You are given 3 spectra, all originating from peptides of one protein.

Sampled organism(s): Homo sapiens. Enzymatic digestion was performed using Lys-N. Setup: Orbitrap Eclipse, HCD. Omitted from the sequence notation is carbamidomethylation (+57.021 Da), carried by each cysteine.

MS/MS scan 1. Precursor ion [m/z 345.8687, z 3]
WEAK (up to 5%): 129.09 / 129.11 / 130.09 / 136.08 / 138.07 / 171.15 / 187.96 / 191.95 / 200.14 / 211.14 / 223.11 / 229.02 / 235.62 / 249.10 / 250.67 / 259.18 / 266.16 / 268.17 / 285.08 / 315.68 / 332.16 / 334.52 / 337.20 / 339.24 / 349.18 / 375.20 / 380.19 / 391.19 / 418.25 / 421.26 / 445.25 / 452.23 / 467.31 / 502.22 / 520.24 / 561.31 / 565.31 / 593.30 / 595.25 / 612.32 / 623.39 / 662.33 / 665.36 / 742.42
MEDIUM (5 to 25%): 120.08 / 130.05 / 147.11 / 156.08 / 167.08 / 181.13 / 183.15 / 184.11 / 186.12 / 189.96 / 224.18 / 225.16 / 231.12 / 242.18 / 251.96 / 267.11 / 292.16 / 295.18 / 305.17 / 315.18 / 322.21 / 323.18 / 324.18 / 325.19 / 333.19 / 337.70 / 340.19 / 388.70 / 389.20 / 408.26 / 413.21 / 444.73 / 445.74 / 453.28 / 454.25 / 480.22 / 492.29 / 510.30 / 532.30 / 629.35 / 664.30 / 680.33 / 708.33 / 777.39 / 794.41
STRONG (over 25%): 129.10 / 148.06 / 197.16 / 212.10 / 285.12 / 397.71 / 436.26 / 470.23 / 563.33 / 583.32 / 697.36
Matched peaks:
| m/z | ion |
|---|---|
| 130.05 | y1-H2O |
| 148.06 | y1 |
| 183.15 | internal LP-CO |
| 184.11 | internal PN-CO |
| 186.12 | internal GK |
| 211.14 | internal LP |
| 212.10 | internal PN |
| 224.18 | b2-H2O |
| 225.16 | b2-NH3 |
| 235.62 | y4²⁺ |
| 242.18 | b2 |
| 266.16 | internal KH |
| 267.11 | y2-H2O |
| 285.12 | y2 |
| 292.16 | y5²⁺ |
| 322.21 | b3-NH3 |
| 323.18 | internal GKH |
| 325.19 | internal LPN |
| 339.24 | b3 |
| 340.19 | parent-NH3³⁺ |
| 349.18 | y6²⁺ |
| 388.70 | y7-H2O²⁺ |
| 389.20 | y7-NH3²⁺ |
| 397.71 | y7²⁺ |
| 413.21 | y3 |
| 436.26 | b4-NH3 |
| 445.25 | y8-H2O²⁺ |
| 445.74 | y8-NH3²⁺ |
| 452.23 | y4-H2O |
| 453.28 | b4 |
| 454.25 | y8²⁺ |
| 470.23 | y4 |
| 510.30 | internal PNLGK |
| 565.31 | y5-H2O |
| 583.32 | y5 |
| 623.39 | b6 |
| 680.33 | y6-NH3 |
| 697.36 | y6 |
| 777.39 | y7-NH3 |
| 794.41 | y7 |
Proposed peptide: KLPNLGKHE (confidence 99%)

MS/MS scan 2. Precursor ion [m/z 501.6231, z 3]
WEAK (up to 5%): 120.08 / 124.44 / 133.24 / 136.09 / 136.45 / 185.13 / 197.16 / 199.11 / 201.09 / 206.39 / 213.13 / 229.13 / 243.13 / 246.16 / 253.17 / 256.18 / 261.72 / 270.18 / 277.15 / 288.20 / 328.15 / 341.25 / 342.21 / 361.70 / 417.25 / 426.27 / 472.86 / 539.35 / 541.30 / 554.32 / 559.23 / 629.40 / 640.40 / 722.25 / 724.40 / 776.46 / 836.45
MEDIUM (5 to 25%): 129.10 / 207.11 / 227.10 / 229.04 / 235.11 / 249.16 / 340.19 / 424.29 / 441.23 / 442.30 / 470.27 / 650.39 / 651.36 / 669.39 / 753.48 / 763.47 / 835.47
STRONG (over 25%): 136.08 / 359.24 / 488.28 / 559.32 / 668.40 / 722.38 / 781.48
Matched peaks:
| m/z | ion |
|---|---|
| 136.08 | immonium Y |
| 199.11 | internal TP |
| 201.09 | internal AE |
| 207.11 | internal YA-CO |
| 227.10 | internal PE |
| 229.13 | y2-NH3 |
| 235.11 | internal YA |
| 243.13 | internal EL |
| 246.16 | y2 |
| 249.16 | internal LY-CO |
| 270.18 | b5²⁺ |
| 277.15 | internal LY |
| 328.15 | internal TPE |
| 340.19 | internal PEL |
| 341.25 | b3 |
| 342.21 | y3-NH3 |
| 359.24 | y3 |
| 361.70 | y6²⁺ |
| 424.29 | b4-H2O |
| 441.23 | internal LTPE |
| 442.30 | b4 |
| 470.27 | y4-H2O |
| 488.28 | y4 |
| 539.35 | b5 |
| 559.32 | y5 |
| 640.40 | a6 |
| 650.39 | b6-H2O |
| 668.40 | b6 |
| 722.38 | y6 |
| 753.48 | a7 |
| 763.47 | b7-H2O |
| 781.48 | b7 |
| 835.47 | y7 |
Proposed peptide: KVLTPELYAELRA (confidence 99%)

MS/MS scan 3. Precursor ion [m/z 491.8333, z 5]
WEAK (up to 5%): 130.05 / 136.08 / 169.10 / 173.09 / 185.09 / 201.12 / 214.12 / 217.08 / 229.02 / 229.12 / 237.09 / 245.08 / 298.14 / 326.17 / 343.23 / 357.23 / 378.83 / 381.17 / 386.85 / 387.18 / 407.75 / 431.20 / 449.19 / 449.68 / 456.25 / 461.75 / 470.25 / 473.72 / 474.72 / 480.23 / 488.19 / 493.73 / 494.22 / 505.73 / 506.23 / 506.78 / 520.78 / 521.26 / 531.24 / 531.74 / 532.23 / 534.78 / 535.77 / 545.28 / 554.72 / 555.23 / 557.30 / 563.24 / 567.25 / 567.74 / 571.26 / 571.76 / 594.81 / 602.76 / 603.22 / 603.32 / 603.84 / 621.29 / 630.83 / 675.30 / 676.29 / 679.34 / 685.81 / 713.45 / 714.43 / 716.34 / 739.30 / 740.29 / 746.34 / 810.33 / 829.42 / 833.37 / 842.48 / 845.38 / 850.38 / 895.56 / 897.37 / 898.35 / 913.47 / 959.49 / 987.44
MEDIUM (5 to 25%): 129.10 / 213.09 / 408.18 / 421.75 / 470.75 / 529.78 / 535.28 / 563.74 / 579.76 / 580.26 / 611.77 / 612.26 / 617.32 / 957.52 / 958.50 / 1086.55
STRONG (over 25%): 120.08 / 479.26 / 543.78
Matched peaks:
| m/z | ion |
|---|---|
| 120.08 | immonium F |
| 169.10 | internal PA |
| 173.09 | y2-CH4SO |
| 185.09 | internal PD-CO |
| 201.12 | internal LS |
| 213.09 | internal PD |
| 217.08 | internal ED-CO |
| 229.12 | internal DL |
| 237.09 | y2 |
| 245.08 | internal ED |
| 298.14 | internal PAE |
| 326.17 | internal PDL |
| 357.23 | b6²⁺ |
| 408.18 | y11³⁺ |
| 421.75 | b7²⁺ |
| 449.19 | y8²⁺ |
| 470.25 | b8-H2O²⁺ |
| 470.75 | b8-NH3²⁺ |
| 479.26 | b8²⁺ |
| 488.19 | y4 |
| 505.73 | y9²⁺ |
| 506.23 | y9²⁺ M+1 |
| 531.24 | y10-CH4SO²⁺ |
| 531.74 | y10-CH4SO²⁺ M+1 |
| 534.78 | b9-H2O²⁺ |
| 535.28 | b9-NH3²⁺ |
| 543.78 | b9²⁺ |
| 554.72 | y10-NH3²⁺ |
| 555.23 | y10-NH3²⁺ M+1 |
| 563.24 | y10²⁺ |
| 579.76 | y11-CH4SO²⁺ |
| 602.76 | y11-H2O²⁺ |
| 611.77 | y11²⁺ |
| 617.32 | b10²⁺ |
| 675.30 | y6-CH4SO |
| 676.29 | y12-H2O²⁺ |
| 713.45 | b6 |
| 739.30 | y6 |
| 810.33 | y7 |
| 842.48 | b7 |
| 897.37 | y8 |
| 957.52 | b8 |
| 1086.55 | b9 |
Proposed peptide: KLRFPAEDEFPDLSAHNNHM(ox)A (confidence 99%)

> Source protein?
Creatine kinase B-type (CKB, P12277).

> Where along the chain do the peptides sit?
KLRFPAEDEFPDLSAHNNHMA (11-31), KVLTPELYAELRA (32-44), KLPNLGKHE (298-306).

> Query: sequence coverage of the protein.
43 of 381 residues covered (11%).